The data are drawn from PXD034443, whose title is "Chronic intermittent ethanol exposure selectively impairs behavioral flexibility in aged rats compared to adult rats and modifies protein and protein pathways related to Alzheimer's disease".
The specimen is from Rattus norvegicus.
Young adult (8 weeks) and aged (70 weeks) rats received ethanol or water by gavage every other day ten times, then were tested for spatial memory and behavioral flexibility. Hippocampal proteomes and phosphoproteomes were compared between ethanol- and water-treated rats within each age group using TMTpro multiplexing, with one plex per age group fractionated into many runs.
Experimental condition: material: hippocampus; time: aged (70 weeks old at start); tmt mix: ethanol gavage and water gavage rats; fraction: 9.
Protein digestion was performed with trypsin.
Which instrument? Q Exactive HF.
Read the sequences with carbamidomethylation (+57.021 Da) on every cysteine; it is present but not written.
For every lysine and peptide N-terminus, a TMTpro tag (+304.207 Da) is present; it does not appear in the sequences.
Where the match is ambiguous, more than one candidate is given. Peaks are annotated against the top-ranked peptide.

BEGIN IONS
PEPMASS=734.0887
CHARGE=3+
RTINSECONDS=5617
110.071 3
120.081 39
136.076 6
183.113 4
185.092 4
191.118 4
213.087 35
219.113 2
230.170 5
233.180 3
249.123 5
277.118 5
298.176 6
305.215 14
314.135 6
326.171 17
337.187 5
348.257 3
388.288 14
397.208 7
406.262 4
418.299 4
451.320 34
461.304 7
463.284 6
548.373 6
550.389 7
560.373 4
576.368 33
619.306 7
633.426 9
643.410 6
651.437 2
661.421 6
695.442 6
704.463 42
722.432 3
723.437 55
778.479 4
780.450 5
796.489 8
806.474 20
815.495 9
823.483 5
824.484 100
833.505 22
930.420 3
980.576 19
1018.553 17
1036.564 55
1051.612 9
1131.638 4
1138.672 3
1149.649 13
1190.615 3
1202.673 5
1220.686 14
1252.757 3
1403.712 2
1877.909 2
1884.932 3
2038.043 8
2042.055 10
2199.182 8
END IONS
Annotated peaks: 451.32 is y1, 550.39 is y2, 633.43 is y3, 704.46 is y4, 833.51 is y5, 980.58 is y6, 1051.61 is y7, 406.26 is b1, 463.28 is b2, 576.37 is b3, 723.44 is b4, 824.48 is b5, 1036.56 is b7, 1149.65 is b8, 1220.69 is b9, 815.50 is y5-18, 806.47 is b5-18, 1018.55 is b7-18, 1131.64 is b8-18, 1202.67 is b9-18, 548.37 is a3, 695.44 is a4, 796.49 is a5, 183.11 is int. T(-h2o)V, 185.09 is int. PD-28, 191.12 is int. AF-28, 213.09 is int. PD, 219.11 is int. AF, 249.12 is int. FT, 277.12 is int. FE, 314.14 is int. TPD, 326.17 is int. PDL, 397.21 is int. PDLA, 120.08 is imm(F), 305.22 is intact tag
ID: TGLFTPDLAFEAT(-h2o)VK
Certainty: 0.85
Next best: another sequence or form, probability 0.15
Modified residues: dehydration on T13
Formula: C91[13C]14H164N18[15N]4O28
Calculated mass: 2199.2437 Da
Precursor error: +0.3 ppm
Share of listed intensity explained: 82%
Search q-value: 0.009
Observed mass: 2199.244 Da